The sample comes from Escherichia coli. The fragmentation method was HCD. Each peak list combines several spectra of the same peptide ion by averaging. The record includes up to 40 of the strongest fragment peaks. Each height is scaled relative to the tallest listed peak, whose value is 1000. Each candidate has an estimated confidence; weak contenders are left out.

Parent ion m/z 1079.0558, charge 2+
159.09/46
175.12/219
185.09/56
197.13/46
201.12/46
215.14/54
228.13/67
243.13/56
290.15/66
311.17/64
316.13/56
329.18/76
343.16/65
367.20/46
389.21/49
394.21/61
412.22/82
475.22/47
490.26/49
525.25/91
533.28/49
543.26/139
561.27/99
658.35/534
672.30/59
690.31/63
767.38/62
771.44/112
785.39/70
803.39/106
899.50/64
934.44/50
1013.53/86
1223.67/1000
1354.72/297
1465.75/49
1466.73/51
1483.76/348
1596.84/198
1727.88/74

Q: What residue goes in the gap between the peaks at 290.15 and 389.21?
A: The interval measures 99.06 and matches valine (V), residue mass 99.07.

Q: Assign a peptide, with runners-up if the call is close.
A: GGITTMIEMPLNQLPATVDR
Reliability: firm
Close rivals: none in contention

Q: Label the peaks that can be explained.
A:
* 175.12 = y1
* 290.15 = y2
* 389.21 = y3
* 490.26 = y4
* 658.35 = y6
* 771.44 = y7
* 899.50 = y8
* 1013.53 = y9
* 1223.67 = y11
* 1354.72 = y12
* 1483.76 = y13
* 1727.88 = y15
* 228.13 = b3
* 329.18 = b4
* 561.27 = b6
* 803.39 = b8
* 934.44 = b9
* 1465.75 = y13-H2O
* 1466.73 = y13-NH3
* 311.17 = b4-H2O
* 412.22 = b5-H2O
* 543.26 = b6-H2O
* 785.39 = b8-H2O
* 533.28 = a6
* 197.13 = int(IT-H2O)
* 201.12 = int(TV)
* 215.14 = int(IT)
* 243.13 = int(IE)
* 475.22 = int(TMIE)

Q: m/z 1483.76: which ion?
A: m/z 1483.76 represents y13, namely the last 13 residues (EMPLNQLPATVDR), charge 1+.

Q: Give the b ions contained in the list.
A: b3, b4, b6, b8 and b9.

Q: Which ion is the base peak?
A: m/z 1223.67 is assigned as y11, that is, the last 11 residues (PLNQLPATVDR), charge 1+.

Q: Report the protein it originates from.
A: Allantoinase (allB, P77671), residues 83 to 102.